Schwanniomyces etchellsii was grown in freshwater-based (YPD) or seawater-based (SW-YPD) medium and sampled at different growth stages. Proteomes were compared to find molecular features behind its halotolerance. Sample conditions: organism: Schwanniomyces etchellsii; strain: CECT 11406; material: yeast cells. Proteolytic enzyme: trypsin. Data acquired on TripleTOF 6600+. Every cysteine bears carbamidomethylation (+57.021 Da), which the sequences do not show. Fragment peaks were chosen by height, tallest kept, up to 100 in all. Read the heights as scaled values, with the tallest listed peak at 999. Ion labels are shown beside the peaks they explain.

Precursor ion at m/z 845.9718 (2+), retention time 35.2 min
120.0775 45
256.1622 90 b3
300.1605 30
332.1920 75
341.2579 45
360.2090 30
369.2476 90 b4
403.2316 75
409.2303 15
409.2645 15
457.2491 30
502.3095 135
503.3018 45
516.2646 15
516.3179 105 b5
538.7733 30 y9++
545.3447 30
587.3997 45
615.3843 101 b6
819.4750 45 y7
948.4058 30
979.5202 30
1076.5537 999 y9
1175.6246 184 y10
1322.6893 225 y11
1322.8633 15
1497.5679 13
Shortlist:
- ALAIFVPCPSLIAYR | good
Chemical formula: C80H127N19O19S | Monoisotopic mass: 1689.9276 Da | Backbone bonds with an ion: 5 of 14 | Stretches of unproven order: A1-A3, P7-C8, P9-R15